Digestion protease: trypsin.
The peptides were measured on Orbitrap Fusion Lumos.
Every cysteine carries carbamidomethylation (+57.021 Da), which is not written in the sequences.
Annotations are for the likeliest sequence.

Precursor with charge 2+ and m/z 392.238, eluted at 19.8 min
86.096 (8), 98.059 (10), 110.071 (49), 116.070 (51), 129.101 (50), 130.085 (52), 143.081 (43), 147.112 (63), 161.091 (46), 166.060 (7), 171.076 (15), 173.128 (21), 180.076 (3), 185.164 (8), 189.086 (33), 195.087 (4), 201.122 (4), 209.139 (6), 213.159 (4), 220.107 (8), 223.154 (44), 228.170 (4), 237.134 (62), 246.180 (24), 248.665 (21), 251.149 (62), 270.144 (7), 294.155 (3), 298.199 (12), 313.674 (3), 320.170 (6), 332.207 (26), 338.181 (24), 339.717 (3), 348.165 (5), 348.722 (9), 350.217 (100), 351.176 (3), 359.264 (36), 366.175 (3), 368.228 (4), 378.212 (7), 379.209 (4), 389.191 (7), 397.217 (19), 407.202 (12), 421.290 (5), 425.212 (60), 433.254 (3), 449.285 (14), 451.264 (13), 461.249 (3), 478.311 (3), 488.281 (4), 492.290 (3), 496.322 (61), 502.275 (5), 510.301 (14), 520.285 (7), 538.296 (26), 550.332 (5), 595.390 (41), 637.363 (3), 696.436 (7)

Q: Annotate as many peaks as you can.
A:
86.096 Imm-L/I
110.071 Imm-H
129.101 y1-H2O
130.085 y1-NH3
147.112 y1
161.091 a2
171.076 b2-H2O
173.128 internal-TV-CO
185.164 internal-IV-CO
189.086 b2
201.122 internal-TV
209.139 internal-VH-CO
213.159 internal-IV
223.154 internal-HI-CO
228.170 y2-H2O
237.134 internal-VH
246.180 y2
248.665 y4^2
251.149 internal-HI
270.144 b3-H2O
298.199 y5^2
320.170 internal-TVH-H2O
338.181 internal-TVH
339.717 y6-H2O^2
348.722 y6^2
350.217 internal-VHI
359.264 y3
397.217 a4
407.202 b4-H2O
425.212 b4
449.285 internal-VHIV
451.264 internal-TVHI
478.311 y4-H2O
496.322 y4
510.301 a5
520.285 b5-H2O
538.296 b5
595.390 y5
637.363 b6
696.436 y6

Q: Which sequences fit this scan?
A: STVHIVK [0.99]

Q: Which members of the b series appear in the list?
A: b2, b4, b5 and b6.

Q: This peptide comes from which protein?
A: MOSC domain containing protein (Fjoh_1596, A5FJI7), residues 2 to 8.

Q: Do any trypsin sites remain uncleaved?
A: No.